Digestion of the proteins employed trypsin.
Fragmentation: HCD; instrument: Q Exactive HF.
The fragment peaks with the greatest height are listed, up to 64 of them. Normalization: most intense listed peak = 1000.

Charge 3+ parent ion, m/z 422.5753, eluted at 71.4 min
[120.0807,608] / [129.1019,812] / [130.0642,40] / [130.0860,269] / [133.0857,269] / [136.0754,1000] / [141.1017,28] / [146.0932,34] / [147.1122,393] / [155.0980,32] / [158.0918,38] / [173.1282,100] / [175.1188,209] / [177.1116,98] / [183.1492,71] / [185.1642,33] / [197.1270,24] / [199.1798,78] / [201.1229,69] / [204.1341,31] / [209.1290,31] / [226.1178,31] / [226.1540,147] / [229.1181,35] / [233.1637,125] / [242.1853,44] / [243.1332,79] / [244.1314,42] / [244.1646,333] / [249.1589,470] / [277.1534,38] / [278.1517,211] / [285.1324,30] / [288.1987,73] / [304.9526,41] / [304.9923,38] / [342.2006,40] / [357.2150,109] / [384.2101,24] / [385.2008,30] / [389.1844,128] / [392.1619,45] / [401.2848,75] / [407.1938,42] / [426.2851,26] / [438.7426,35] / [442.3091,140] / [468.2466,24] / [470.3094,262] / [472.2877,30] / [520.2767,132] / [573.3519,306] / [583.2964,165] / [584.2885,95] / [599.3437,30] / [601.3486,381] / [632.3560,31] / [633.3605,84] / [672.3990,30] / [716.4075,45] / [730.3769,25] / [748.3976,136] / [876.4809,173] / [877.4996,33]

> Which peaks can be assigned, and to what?
129.1019 y1-H2O+, 130.0860 y1-NH3+, 136.0754 Imm-Y, 147.1122 y1+, 249.1589 a2+, 277.1534 b2+, 278.1517 y2+, 342.2006 internal DIL, 389.1844 y3-H2O+, 407.1938 y3+, 438.7426 y7++, 520.2767 y4+, 633.3605 b5+, 730.3769 y6-H2O+, 876.4809 y7+

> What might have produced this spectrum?
LYIKDILEMK
Confidence in the match: 99%
Alternatives: nothing close

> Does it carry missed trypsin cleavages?
1 altogether: after K4.

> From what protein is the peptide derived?
CST complex subunit STN1 (Stn1, Q8K2X3), residues 36 to 45.

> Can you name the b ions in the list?
b2 and b5.

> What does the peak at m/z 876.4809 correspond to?
The signal at m/z 876.4809 is annotated y7+: the last 7 residues (KDILEMK), charge 1+.